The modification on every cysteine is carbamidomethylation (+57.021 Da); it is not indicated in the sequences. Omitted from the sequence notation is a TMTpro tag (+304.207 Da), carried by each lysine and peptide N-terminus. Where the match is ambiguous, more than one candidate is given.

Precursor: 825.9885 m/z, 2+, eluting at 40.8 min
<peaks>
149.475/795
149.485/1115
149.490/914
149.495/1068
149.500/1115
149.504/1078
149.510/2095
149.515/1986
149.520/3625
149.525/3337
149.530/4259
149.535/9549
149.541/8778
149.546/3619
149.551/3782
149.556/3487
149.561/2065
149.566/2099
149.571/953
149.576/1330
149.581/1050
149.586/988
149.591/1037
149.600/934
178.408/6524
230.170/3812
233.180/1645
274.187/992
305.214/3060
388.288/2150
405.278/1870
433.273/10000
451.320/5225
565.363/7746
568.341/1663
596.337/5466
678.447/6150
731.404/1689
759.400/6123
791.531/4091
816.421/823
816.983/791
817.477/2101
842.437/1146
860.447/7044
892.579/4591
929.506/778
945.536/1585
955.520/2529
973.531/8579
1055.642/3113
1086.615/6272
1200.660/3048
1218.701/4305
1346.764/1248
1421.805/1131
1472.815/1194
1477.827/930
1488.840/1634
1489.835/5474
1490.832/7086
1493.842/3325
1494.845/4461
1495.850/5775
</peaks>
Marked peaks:
451.320: y1
565.363: y2
678.447: y3
791.531: y4
892.579: y5
1055.642: y6
1218.701: y7
433.273: b1
596.337: b2
759.400: b3
860.447: b4
973.531: b5
1086.615: b6
1200.660: b7
842.437: b4-H2O
955.520: b5-H2O
405.278: a1
568.341: a2
731.404: a3
945.536: a5
816.983: prec-H2O++
817.477: prec-NH3++
305.214: intact tag
Assignment: QYYTLLNK
Posterior probability: 0.99
Mods: only the fixed ones | Molecular formula: C65[13C]14H125N13[15N]4O20 | Monoisotopic mass: 1649.9638 Da | Error: -0.8 ppm | Cleavages seen: 7 of 7 | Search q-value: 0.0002 | From protein: Ras GTPase-activating protein-binding protein 2 (G3BP2, Q9UN86) | Protein positions: 18-25 | Organism: Homo sapiens | Stretches of unproven order: none

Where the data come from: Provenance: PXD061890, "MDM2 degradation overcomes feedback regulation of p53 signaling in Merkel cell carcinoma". The material is from Homo sapiens. Protease: trypsin. Acquired on Orbitrap Fusion Lumos with HCD.